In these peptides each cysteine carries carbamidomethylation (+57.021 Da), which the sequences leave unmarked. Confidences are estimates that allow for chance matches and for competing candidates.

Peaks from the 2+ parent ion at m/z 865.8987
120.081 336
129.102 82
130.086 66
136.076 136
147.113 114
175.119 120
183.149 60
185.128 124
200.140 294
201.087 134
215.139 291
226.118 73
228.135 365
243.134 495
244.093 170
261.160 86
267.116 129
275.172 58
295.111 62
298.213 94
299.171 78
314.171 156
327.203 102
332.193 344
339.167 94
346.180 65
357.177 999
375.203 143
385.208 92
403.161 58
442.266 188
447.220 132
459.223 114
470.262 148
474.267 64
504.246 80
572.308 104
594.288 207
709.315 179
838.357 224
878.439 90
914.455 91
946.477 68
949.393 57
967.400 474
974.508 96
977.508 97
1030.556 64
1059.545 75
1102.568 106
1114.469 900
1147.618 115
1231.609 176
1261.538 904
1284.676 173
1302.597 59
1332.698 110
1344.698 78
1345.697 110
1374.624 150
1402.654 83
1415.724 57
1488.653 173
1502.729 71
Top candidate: IENLFFEEDFDGQK (99%)
PTMs: none; Calculated monoisotopic mass: 1729.7835 Da; Intensity explained: 69%; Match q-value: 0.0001; Source protein: Slr7024 protein (slr7024, Q6ZEH4); Location: 107-120; Taxon: Synechocystis sp.; Neutral mass: 1729.783 Da; Residues whose order the peaks leave open: I1-E2
Marked peaks:
mz,ion
147.113,y1
275.172,y2
332.193,y3
447.220,y4
594.288,y5
709.315,y6
838.357,y7
967.400,y8
1114.469,y9
1261.538,y10
1374.624,y11
1488.653,y12
243.134,b2
357.177,b3
470.262,b4
129.102,y1-H2O
130.086,y1-NH3
949.393,y8-H2O
339.167,b3-H2O
215.139,a2
442.266,a4
200.140,internal NL-CO
228.135,internal NL
244.093,internal EN
261.160,internal LF
375.203,internal NLF
504.246,internal ENLF
120.081,imm. F

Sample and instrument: Sample species: Synechocystis sp. PCC 6803 substr. GT-I. Digestion enzyme: trypsin. Note that the data were acquired on Q Exactive HF with HCD fragmentation.